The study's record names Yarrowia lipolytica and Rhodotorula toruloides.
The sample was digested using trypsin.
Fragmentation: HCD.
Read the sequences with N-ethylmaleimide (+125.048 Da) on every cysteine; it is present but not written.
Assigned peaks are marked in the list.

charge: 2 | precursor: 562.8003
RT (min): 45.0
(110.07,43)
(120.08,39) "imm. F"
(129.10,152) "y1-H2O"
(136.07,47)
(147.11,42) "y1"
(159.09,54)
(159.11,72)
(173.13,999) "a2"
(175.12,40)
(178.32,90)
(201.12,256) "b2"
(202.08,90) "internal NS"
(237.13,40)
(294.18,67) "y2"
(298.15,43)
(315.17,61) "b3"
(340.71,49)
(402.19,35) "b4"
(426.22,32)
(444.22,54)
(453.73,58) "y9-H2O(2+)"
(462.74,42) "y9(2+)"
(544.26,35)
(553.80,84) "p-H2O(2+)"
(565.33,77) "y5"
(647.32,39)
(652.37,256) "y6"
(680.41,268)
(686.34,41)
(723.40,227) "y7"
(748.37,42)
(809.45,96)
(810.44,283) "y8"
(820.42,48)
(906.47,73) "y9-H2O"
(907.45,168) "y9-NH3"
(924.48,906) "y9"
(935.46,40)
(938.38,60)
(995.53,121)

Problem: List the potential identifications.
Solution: SINSASGTLFK (secure)

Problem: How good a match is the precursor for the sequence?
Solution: With a calculated m/z of 562.8009, the error comes to -1.1 ppm.